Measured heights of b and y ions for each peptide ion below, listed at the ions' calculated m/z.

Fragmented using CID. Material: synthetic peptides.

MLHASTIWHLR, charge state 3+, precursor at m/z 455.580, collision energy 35
(175.119 2)[y1+] (213.135 4)[y3++] (227.118 1)[b4++] (245.132 4)[b2+] (270.634 1)[b5++]
(288.203 9)[y2+] (306.174 23)[y4++] (321.157 1)[b6++] (362.716 3)[y5++] (377.699 1)[b7++]
(382.191 12)[b3+] (413.240 2)[y6++] (425.262 29)[y3+] (456.756 1)[y7++] (470.739 2)[b8++]
(492.275 38)[y8++] (539.269 3)[b9++] (540.260 4)[b5+] (560.804 100)[y9++] (595.811 3)[b10++]
(611.341 37)[y4+] (617.346 11)[y10++] (641.308 8)[b6+] (724.425 2)[y5+] (754.392 8)[b7+]
(825.473 1)[y6+] (912.505 4)[y7+] (940.471 1)[b8+] (983.542 2)[y8+] (1077.530 1)[b9+]

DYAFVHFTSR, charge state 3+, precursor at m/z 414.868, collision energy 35
(175.119 1)[y1+] (255.637 1)[y4++] (262.151 1)[y2+] (279.098 12)[b2+] (324.167 2)[y5++]
(350.135 3)[b3+] (363.199 1)[y3+] (367.169 1)[b6++] (373.701 6)[y6++] (440.703 1)[b7++]
(447.235 15)[y7++] (482.754 100)[y8++] (491.227 1)[b8++] (497.203 1)[b4+] (510.267 2)[y4+]
(564.285 1)[y9++] (596.271 1)[b5+] (647.326 1)[y5+] (733.330 1)[b6+] (746.394 1)[y6+]
(981.446 1)[b8+]

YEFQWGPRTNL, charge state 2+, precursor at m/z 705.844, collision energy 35
(246.145 2)[y2+] (293.113 23)[b2+] (300.677 1)[y5++] (329.188 1)[y6++] (347.193 2)[y3+]
(422.227 2)[y7++] (440.182 9)[b3+] (486.257 1)[y8++] (503.294 3)[y4+] (532.751 1)[b8++]
(559.791 27)[y9++] (568.240 16)[b4+] (583.275 3)[b9++] (600.346 50)[y5+] (624.312 3)[y10++]
(640.296 35)[b10++] (657.368 100)[y6+] (754.320 34)[b5+] (811.341 18)[b6+] (843.447 57)[y7+]
(908.394 1)[b7+] (971.506 17)[y8+] (1064.495 8)[b8+] (1118.574 23)[y9+] (1165.542 6)[b9+]
(1247.617 1)[y10+] (1279.585 1)[b10+]

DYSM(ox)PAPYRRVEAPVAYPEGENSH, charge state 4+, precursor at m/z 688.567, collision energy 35
(243.109 1)[y2+] (272.112 1)[y5++] (279.098 1)[b2+] (357.152 1)[y3+] (366.130 1)[b3+]
(385.159 44)[y7++] (418.529 1)[b10+++] (451.552 1)[b11+++] (466.691 6)[y8++] (486.194 1)[y4+]
(502.209 1)[y9++] (513.165 1)[b4+] (518.245 1)[b13+++] (543.216 9)[y5+] (549.240 1)[b9++]
(550.596 1)[b14+++] (552.266 1)[y15+++] (583.619 1)[b15+++] (600.270 1)[y11++] (604.299 1)[y16+++]
(607.298 9)[b16+++] (610.218 1)[b5+] (627.290 1)[b10++] (635.789 1)[y12++] (658.654 1)[y17+++]
(661.652 7)[b17+++] (672.258 6)[y6+] (681.255 1)[b6+] (691.005 1)[y18+++] (694.003 1)[b18+++]
(700.310 1)[y13++] (714.684 1)[y19+++] (737.018 3)[b19+++] (741.346 1)[b12++] (747.035 1)[y20+++]
(749.844 1)[y14++] (756.025 1)[b20+++] (769.311 36)[y7+] (776.864 1)[b13++] (778.308 1)[b7+]
(825.057 2)[y22+++] (825.391 2)[b14++] (827.895 1)[y15++] (837.053 1)[b22+++] (866.064 1)[b23+++]
(874.925 7)[b15++] (879.411 1)[y23+++] (905.945 1)[y16++] (910.443 66)[b16++] (932.374 1)[y8+]
(941.371 1)[b8+] (987.477 1)[y17++] (991.975 100)[b17++] (1003.412 1)[y9+] (1040.501 1)[b18++]
(1071.522 1)[y19++] (1097.472 1)[b9+] (1102.480 1)[y10+] (1105.023 1)[b19++] (1120.048 1)[y20++]
(1133.533 1)[b20++] (1198.055 1)[b21++] (1199.533 1)[y11+] (1253.573 1)[b10+] (1255.076 1)[b22++]
(1352.642 1)[b11+] (1481.684 1)[b12+]

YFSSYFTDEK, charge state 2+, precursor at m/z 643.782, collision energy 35
(276.155 5)[y2+] (311.139 26)[b2+] (320.153 1)[y5++] (391.182 3)[y3+] (398.171 6)[b3+]
(401.685 1)[y6++] (445.201 1)[y7++] (485.203 1)[b4+] (488.717 1)[y8++] (492.230 6)[y4+]
(562.251 1)[y9++] (639.298 2)[y5+] (648.266 1)[b5+] (795.335 2)[b6+] (802.362 10)[y6+]
(889.394 13)[y7+] (896.383 1)[b7+] (976.426 100)[y8+] (1011.409 6)[b8+] (1123.494 3)[y9+]
(1140.452 2)[b9+]

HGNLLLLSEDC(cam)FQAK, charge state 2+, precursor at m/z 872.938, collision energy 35
(309.131 8)[b3+] (346.208 4)[y3+] (381.237 1)[b7++] (422.215 18)[b4+] (449.192 1)[y7++]
(489.274 2)[b9++] (493.277 5)[y4+] (535.299 44)[b5+] (549.250 1)[y9++] (626.803 1)[b11++]
(648.383 57)[b6+] (653.308 46)[y5+] (662.334 1)[y11++] (700.337 2)[b12++] (761.467 77)[b7+]
(764.367 2)[b13++] (768.334 26)[y6+] (775.898 1)[y13++] (799.885 8)[b14++] (804.409 2)[y14++]
(848.499 18)[b8+] (897.377 26)[y7+] (977.541 11)[b9+] (984.409 100)[y8+] (1092.568 34)[b10+]
(1097.493 84)[y9+] (1210.577 73)[y10+] (1252.599 8)[b11+] (1323.661 32)[y11+] (1399.667 7)[b12+]
(1436.745 13)[y12+] (1527.726 10)[b13+] (1550.788 20)[y13+] (1598.763 9)[b14+] (1607.810 8)[y14+]

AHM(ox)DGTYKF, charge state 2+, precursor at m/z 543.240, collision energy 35
(166.086 7)[y1+] (209.103 47)[b2+] (236.086 1)[b4++] (294.181 17)[y2+] (308.160 1)[y5++]
(315.121 1)[b6++] (356.139 11)[b3+] (365.674 1)[y6++] (396.653 1)[b7++] (439.192 1)[y7++]
(457.245 8)[y3+] (460.700 19)[b8++] (471.166 22)[b4+] (507.721 41)[y8++] (528.187 4)[b5+]
(558.292 3)[y4+] (615.314 24)[y5+] (629.235 18)[b6+] (730.341 26)[y6+] (792.298 100)[b7+]
(877.376 69)[y7+] (920.393 13)[b8+] (1014.435 1)[y8+]

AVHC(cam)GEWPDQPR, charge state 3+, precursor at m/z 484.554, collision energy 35
(171.113 1)[b2+] (175.119 5)[y1+] (200.619 1)[y3++] (258.132 3)[y4++] (263.116 4)[b5++]
(272.172 6)[y2+] (306.659 100)[y5++] (308.172 2)[b3+] (327.637 4)[b6++] (399.698 19)[y6++]
(400.230 15)[y3+] (420.677 54)[b7++] (464.220 3)[y7++] (468.202 6)[b4+] (469.203 20)[b8++]
(515.257 14)[y4+] (525.224 2)[b5+] (526.716 5)[b9++] (572.746 1)[y9++] (590.746 8)[b10++]
(612.310 73)[y5+] (639.272 2)[b11++] (641.275 3)[y10++] (654.266 16)[b6+] (690.809 1)[y11++]
(798.389 2)[y6+] (840.346 34)[b7+] (937.398 1)[b8+] (984.453 1)[y8+] (1052.425 1)[b9+]